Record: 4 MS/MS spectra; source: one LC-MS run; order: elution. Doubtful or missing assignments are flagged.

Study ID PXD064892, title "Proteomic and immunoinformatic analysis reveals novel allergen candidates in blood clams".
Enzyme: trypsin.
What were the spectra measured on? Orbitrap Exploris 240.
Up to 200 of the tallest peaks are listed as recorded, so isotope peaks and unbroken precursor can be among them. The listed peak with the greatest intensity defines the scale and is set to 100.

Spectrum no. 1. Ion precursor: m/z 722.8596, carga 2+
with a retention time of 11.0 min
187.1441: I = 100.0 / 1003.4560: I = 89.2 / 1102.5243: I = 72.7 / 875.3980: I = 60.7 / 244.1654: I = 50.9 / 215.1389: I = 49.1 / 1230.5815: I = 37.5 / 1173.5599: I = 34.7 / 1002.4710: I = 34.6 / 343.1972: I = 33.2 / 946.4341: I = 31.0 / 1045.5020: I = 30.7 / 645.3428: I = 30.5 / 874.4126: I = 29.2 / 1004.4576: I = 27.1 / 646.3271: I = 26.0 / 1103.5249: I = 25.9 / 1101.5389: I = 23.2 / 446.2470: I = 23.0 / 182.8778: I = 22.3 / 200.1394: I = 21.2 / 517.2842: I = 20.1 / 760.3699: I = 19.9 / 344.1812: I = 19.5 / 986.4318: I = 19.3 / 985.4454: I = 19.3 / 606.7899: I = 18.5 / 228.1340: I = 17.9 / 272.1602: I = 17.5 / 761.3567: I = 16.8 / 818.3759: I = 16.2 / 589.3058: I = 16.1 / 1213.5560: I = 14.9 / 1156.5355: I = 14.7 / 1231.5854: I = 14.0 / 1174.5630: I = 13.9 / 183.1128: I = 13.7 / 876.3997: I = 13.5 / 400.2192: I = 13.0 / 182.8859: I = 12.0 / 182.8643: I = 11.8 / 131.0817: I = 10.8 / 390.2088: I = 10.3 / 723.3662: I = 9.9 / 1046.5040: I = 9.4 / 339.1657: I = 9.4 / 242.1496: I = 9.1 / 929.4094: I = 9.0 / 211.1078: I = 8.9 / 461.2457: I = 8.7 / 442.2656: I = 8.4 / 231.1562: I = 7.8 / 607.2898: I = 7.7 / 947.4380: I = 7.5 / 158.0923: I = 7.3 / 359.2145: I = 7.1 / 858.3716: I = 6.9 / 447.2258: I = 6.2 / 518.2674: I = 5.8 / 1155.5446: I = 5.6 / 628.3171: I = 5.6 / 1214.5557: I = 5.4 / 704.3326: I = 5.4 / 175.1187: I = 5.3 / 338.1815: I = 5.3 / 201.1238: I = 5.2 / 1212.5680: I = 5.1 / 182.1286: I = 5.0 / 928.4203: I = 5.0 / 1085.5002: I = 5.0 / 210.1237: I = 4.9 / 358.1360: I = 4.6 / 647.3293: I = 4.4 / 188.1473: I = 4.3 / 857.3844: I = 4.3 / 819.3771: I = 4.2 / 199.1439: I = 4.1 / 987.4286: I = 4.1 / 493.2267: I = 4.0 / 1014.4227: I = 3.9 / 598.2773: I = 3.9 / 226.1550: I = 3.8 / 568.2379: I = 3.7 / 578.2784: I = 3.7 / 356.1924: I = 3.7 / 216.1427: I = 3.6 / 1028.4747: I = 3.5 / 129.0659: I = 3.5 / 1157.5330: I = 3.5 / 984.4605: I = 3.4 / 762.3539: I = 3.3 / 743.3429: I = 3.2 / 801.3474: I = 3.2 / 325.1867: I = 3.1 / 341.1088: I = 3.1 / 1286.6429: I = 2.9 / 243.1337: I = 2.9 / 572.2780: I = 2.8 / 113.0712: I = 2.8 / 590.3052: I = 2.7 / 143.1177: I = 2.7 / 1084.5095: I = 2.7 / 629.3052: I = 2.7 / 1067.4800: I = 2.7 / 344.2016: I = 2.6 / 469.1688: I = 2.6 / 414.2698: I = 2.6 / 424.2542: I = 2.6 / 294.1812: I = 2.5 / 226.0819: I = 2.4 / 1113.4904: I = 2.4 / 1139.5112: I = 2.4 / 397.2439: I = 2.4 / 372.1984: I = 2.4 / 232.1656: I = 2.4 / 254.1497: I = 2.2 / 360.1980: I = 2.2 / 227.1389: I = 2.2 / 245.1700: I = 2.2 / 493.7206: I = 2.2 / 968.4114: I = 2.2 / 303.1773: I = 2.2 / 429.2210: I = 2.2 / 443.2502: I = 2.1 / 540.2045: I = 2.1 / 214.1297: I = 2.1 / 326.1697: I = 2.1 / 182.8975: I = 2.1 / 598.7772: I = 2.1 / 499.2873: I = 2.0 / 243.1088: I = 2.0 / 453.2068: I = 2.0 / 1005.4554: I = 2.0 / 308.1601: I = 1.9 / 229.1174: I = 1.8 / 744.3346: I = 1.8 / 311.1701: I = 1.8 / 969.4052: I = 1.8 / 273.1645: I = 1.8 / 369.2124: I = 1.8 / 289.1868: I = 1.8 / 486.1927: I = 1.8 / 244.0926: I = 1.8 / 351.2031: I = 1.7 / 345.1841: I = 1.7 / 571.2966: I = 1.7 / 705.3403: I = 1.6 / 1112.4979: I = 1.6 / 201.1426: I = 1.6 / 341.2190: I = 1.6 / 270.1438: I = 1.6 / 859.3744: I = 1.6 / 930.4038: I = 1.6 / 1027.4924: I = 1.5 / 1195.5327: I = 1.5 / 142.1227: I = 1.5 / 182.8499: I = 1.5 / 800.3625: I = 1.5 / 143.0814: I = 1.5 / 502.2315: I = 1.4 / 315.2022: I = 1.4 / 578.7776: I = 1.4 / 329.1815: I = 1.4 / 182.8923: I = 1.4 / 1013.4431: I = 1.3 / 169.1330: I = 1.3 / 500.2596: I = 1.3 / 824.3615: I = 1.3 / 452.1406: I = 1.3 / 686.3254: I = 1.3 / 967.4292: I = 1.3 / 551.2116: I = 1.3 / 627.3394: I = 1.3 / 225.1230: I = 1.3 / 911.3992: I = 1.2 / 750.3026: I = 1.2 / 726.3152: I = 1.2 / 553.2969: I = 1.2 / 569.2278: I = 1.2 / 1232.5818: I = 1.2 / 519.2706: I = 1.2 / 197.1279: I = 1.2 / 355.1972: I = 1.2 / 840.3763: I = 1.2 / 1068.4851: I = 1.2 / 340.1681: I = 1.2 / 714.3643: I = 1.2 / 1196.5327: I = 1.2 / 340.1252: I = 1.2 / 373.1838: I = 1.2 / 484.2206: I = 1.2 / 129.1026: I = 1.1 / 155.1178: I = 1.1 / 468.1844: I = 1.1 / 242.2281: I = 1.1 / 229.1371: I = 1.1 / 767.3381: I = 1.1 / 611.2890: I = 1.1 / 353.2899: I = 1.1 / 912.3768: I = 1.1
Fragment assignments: y1 +R 175.1187 | y2 +Q 303.1773 | y3 +S 390.2088 | y4 +A 461.2457 | y5 +Q 589.3058 | y6 +D[Carbamidomethyl] 761.3567 | y7 +N 875.3980 | y8 +Q 1003.4560 | y8++ 502.2315 | y9 +V 1102.5243 | y10 +Q 1230.5815 | b2 +TL 215.1389 | b3 +Q 343.1972 | b4 +V 442.2656 | y1-NH3 158.0923 | y3-H2O 372.1984 | y3-NH3 373.1838 | y5-H2O 571.2966 | y5-NH3 572.2780 | y6-H2O 743.3429 | y7-H2O 857.3844 | y7-NH3 858.3716 | y8-H2O 985.4454 | y8-NH3 986.4318 | y8-H2O++ 493.2267 | y8-NH3++ 493.7206 | y9-H2O 1084.5095 | y9-NH3 1085.5002 | y10-H2O 1212.5680 | y10-NH3 1213.5560 | y10-H2O++ 606.7899 | b2-H2O 197.1279 | b3-H2O 325.1867 | b3-NH3 326.1697 | b4-H2O 424.2542 | b5-NH3 553.2969 | a2 187.1441 | a3 315.2022 | a4 414.2698 | internal-QV-CO 200.1394 | internal-QV 228.1340 | internal-LQ 242.1496 | internal-QN 243.1088 | internal-LQV 341.2190 | internal-QVQ 356.1924 | internal-ND[Carbamidomethyl]QA 486.1927 | a2 M+1 188.1473 | internal-QV-CO M+1 201.1426 | b2 M+1 216.1427 | internal-QV M+1 229.1371 | b3 M+1 344.2016 | y5 M+1 590.3052 | y10-H2O++ M+1 607.2898 | y6 M+1 762.3539 | y7-NH3 M+1 859.3744 | y7 M+1 876.3997 | y8-NH3 M+1 987.4286 | y8 M+1 1004.4576 | y8 M+2 1005.4554 | y9 M+1 1103.5249 | y10-NH3 M+1 1214.5557 | y10 M+1 1231.5854 | y10 M+2 1232.5818
Candidate: TLQVQND[Carbamidomethyl]QASQR (about even)

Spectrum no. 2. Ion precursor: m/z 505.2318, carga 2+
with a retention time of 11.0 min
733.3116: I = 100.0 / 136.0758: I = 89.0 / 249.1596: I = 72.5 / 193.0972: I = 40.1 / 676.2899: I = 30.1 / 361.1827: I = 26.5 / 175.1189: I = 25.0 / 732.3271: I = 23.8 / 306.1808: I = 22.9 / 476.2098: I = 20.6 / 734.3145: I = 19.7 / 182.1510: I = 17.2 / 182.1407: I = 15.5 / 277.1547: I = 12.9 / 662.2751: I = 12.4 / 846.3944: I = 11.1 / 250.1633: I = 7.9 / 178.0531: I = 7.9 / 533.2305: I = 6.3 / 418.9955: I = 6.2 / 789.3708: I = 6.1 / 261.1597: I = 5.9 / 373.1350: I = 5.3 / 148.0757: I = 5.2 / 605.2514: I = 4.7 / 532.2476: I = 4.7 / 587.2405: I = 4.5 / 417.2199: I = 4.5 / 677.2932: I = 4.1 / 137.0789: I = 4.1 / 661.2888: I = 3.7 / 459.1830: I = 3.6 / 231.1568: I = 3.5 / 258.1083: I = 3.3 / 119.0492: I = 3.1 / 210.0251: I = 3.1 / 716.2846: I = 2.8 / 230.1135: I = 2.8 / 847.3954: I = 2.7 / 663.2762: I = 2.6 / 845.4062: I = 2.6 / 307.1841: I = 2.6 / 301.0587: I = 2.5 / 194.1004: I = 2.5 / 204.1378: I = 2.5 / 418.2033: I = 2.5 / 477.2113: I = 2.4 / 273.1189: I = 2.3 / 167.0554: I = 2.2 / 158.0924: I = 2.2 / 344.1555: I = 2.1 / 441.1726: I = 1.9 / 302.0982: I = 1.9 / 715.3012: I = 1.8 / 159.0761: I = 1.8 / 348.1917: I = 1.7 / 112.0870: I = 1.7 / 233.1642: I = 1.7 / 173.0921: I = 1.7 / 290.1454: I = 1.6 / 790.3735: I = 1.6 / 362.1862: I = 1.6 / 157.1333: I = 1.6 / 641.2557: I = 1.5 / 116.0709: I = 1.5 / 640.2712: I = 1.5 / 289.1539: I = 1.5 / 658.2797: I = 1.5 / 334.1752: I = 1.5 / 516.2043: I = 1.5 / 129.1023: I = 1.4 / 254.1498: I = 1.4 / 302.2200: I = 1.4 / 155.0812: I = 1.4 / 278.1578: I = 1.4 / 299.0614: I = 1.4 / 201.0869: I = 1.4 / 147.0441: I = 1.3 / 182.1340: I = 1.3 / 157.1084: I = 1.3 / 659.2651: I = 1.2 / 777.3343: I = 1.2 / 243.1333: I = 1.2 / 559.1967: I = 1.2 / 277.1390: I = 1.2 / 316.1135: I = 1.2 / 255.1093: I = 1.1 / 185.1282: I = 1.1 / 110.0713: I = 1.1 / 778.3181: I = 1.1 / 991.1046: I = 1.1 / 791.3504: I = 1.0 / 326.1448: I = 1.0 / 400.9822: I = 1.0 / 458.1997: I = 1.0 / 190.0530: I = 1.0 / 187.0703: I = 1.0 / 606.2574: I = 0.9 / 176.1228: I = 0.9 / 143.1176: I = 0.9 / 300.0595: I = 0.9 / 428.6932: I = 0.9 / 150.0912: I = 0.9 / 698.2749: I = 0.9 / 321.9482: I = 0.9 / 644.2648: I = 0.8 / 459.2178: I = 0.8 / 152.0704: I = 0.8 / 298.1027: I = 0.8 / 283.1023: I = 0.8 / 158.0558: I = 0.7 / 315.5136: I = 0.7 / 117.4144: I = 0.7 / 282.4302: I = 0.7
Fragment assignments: y1 +R 175.1189 | y2 +D 290.1454 | y3 +A 361.1827 | y4 +D 476.2098 | y5 +E[Carbamidomethyl] 662.2751 | y6 +A 733.3116 | y7 +I 846.3944 | b2 +YI 277.1547 | b3 +A 348.1917 | y1-H2O 157.1084 | y1-NH3 158.0924 | y2-NH3 273.1189 | y3-NH3 344.1555 | y4-H2O 458.1997 | y4-NH3 459.1830 | y5-H2O 644.2648 | y6-H2O 715.3012 | y6-NH3 716.2846 | a2 249.1596 | internal-IA-CO 157.1333 | internal-DA-CO 159.0761 | internal-IA 185.1282 | internal-DA 187.0703 | internal-AE[Carbamidomethyl]-CO 230.1135 | internal-AE[Carbamidomethyl] 258.1083 | internal-E[Carbamidomethyl]D 302.0982 | internal-AE[Carbamidomethyl]D 373.1350 | imm(R-NH3) 112.0870 | imm(Y) 136.0758 | imm(Y) M+1 137.0789 | y1 M+1 176.1228 | a2 M+1 250.1633 | b2 M+1 278.1578 | y3 M+1 362.1862 | y4 M+1 477.2113 | y5 M+1 663.2762 | y6 M+1 734.3145 | y7 M+1 847.3954
Candidate: YIAE[Carbamidomethyl]DADR (about even); or YIAED[Carbamidomethyl]ADR (less likely)
These differ only in where the modification sits.

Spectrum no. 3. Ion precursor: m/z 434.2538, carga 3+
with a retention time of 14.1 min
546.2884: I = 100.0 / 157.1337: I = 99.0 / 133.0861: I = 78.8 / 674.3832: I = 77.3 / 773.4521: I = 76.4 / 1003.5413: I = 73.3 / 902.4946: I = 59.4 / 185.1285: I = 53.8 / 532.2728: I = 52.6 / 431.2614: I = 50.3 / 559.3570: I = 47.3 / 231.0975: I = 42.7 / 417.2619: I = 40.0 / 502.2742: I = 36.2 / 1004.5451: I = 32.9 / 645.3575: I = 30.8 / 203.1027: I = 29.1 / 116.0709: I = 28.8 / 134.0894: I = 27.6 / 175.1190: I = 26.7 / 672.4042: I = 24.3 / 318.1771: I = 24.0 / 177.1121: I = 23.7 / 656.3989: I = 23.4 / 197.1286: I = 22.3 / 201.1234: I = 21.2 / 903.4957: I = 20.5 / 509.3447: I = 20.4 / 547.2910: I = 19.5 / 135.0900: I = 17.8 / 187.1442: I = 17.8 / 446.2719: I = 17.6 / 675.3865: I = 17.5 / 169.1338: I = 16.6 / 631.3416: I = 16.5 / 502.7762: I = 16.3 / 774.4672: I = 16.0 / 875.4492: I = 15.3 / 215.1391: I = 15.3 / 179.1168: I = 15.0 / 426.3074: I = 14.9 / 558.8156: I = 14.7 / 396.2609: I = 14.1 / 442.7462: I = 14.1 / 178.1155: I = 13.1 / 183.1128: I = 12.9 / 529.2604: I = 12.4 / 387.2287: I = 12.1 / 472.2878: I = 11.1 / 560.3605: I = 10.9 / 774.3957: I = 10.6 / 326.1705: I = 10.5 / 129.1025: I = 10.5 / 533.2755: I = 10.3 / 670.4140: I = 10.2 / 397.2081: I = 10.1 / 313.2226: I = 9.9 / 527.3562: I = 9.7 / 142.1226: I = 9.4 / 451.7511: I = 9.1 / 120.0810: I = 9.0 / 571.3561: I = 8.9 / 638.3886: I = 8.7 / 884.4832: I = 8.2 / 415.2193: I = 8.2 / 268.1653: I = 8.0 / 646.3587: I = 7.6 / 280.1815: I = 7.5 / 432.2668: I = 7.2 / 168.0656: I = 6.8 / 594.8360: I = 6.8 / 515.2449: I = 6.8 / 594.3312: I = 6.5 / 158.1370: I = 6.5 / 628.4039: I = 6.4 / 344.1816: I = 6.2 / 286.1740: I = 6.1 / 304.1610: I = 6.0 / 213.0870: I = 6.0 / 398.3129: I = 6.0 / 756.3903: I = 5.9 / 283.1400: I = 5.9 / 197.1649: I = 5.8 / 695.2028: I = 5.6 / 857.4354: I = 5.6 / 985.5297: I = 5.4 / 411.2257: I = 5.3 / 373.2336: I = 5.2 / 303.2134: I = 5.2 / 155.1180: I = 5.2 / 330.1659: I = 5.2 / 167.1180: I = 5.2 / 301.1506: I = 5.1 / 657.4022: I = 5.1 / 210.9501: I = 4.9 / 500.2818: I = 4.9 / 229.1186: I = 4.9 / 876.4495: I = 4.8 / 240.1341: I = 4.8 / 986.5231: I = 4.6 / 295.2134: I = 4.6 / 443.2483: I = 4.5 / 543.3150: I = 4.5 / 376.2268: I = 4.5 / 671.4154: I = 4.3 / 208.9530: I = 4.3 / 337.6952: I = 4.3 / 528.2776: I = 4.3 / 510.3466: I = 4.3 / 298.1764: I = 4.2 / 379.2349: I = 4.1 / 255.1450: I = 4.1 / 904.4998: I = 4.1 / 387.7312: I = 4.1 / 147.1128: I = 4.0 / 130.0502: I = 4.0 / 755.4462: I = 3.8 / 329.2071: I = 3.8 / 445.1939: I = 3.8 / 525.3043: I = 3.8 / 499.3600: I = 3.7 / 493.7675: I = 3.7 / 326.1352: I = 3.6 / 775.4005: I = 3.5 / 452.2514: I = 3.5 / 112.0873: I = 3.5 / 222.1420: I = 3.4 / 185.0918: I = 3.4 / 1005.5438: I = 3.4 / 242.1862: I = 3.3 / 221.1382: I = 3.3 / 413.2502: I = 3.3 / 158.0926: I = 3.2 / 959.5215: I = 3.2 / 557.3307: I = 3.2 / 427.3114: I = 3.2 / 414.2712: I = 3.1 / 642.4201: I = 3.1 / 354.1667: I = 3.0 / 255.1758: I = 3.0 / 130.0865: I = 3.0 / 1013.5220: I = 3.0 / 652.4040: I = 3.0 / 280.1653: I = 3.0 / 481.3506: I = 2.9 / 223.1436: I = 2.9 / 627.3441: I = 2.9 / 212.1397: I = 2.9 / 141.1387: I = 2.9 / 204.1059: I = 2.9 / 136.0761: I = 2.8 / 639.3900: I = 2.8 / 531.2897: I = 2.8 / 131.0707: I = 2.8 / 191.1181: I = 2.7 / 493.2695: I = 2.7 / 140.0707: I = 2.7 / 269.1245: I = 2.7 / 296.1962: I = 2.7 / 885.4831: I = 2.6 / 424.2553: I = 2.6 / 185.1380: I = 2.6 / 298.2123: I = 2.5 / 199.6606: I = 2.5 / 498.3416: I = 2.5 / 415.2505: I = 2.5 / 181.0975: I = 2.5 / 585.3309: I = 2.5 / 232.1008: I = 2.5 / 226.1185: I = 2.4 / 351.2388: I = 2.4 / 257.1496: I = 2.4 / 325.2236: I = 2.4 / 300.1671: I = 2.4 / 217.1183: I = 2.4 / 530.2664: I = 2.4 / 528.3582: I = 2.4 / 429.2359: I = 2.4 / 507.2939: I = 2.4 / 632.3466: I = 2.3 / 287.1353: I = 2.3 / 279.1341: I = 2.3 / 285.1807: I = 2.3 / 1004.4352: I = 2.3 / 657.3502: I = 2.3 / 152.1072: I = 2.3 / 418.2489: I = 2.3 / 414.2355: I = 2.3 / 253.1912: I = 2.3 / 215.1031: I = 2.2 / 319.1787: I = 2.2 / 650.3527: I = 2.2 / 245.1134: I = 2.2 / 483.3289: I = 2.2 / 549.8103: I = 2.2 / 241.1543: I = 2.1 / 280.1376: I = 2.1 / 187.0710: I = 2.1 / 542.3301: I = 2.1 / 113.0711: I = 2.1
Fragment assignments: -
Candidate: no reliable match

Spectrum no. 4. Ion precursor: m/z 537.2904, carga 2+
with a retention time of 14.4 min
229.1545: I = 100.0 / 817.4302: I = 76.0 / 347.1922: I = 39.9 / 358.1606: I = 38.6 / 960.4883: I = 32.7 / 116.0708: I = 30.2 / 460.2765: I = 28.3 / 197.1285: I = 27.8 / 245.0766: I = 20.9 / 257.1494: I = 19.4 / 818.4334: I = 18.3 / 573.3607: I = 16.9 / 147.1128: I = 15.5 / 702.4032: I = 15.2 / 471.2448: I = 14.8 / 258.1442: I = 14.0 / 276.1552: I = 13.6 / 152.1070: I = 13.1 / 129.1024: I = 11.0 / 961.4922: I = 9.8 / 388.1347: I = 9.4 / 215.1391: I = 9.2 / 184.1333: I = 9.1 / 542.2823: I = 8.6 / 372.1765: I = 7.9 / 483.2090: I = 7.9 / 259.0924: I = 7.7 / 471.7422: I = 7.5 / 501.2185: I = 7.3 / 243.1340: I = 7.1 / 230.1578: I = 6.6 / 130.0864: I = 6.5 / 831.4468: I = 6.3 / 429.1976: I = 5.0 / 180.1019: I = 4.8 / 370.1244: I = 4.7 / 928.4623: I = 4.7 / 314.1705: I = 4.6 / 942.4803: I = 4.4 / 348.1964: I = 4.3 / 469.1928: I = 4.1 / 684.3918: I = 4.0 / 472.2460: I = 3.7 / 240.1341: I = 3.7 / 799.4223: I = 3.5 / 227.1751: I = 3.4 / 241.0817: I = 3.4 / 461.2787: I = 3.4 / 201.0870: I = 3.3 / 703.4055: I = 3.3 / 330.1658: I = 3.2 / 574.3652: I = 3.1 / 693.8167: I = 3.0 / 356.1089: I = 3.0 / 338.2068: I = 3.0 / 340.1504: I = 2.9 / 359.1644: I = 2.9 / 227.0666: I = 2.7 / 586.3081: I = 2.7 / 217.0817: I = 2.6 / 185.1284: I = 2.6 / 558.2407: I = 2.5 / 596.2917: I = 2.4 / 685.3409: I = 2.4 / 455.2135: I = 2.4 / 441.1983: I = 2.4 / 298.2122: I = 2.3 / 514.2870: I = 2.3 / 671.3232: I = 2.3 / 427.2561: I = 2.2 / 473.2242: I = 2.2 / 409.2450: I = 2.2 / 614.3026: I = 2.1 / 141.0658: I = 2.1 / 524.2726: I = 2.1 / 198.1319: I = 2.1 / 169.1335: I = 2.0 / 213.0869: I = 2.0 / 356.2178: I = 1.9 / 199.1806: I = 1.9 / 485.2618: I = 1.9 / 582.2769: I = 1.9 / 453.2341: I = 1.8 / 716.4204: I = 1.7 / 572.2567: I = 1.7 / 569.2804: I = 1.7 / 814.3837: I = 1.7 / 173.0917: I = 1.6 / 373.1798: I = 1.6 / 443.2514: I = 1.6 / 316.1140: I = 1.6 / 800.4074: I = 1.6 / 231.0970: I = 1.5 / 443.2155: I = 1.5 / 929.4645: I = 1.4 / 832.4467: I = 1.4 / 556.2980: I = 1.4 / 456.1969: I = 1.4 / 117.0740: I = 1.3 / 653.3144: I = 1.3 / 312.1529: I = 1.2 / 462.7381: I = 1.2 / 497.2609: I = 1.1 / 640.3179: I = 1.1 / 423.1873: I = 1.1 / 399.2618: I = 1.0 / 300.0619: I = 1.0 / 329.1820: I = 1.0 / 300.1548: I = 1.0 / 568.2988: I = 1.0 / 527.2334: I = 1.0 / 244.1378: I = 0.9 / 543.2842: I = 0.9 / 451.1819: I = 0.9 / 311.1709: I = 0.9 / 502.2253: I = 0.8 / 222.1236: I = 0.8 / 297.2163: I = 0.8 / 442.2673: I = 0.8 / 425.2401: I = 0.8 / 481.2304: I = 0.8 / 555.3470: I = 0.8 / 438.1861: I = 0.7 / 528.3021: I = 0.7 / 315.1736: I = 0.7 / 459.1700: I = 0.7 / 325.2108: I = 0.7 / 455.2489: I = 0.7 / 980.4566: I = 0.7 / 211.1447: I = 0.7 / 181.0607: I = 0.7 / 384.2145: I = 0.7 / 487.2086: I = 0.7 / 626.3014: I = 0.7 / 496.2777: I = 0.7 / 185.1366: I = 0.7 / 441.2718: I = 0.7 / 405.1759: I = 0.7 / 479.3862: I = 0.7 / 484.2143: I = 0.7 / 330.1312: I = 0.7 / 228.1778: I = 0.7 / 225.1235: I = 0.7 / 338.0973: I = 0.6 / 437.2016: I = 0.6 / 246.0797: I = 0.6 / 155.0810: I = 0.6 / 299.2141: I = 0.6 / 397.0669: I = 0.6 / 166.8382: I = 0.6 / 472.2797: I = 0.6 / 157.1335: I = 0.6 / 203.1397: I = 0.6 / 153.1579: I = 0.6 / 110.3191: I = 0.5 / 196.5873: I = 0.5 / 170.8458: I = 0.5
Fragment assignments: y1 +K 147.1128 | y2 +E 276.1552 | y3 +A 347.1922 | y4 +L 460.2765 | y5 +L 573.3607 | y6 +E 702.4032 | y7 +D 817.4302 | y8 +E[Methyl] 960.4883 | b2 +LE[Methyl] 257.1494 | b3 +D 372.1765 | b4 +E 501.2185 | b5 +L 614.3026 | y1-H2O 129.1024 | y1-NH3 130.0864 | y2-H2O 258.1442 | y3-H2O 329.1820 | y3-NH3 330.1658 | y4-H2O 442.2673 | y4-NH3 443.2514 | y5-H2O 555.3470 | y6-H2O 684.3918 | y7-H2O 799.4223 | y7-NH3 800.4074 | y8-H2O 942.4803 | b4-H2O 483.2090 | b5-H2O 596.2917 | a2 229.1545 | a4 473.2242 | a5 586.3081 | internal-LA-CO 157.1335 | internal-AE-CO 173.0917 | internal-LA 185.1284 | internal-LL-CO 199.1806 | internal-AE 201.0870 | internal-EL-CO 215.1391 | internal-DE-CO 217.0817 | internal-EL-H2O 225.1235 | internal-DE-H2O 227.0666 | internal-LL 227.1751 | internal-E[Methyl]D-CO 231.0970 | internal-E[Methyl]D-H2O 241.0817 | internal-EL 243.1340 | internal-DE 245.0766 | internal-E[Methyl]D 259.0924 | internal-LLA 298.2122 | internal-LAE 314.1705 | internal-ELL-H2O 338.2068 | internal-DEL-H2O 340.1504 | internal-ELL 356.2178 | internal-DEL 358.1606 | internal-E[Methyl]DE-H2O 370.1244 | internal-E[Methyl]DE 388.1347 | internal-ELLA 427.2561 | internal-DELL 471.2448 | internal-LL M+1 228.1778 | a2 M+1 230.1578 | internal-EL M+1 244.1378 | internal-DE M+1 246.0797 | internal-LLA M+1 299.2141 | internal-LAE M+1 315.1736 | y3 M+1 348.1964 | internal-DEL M+1 359.1644 | b3 M+1 373.1798 | y4 M+1 461.2787 | internal-DELL M+1 472.2460 | b4-H2O M+1 484.2143 | b4 M+1 502.2253 | y5 M+1 574.3652 | y6 M+1 703.4055 | y7 M+1 818.4334 | y8 M+1 961.4922
Candidate: LE[Methyl]DELLAEK (highly likely)
Formula: C47H80N10O18 | Bonds covered: 8 of 8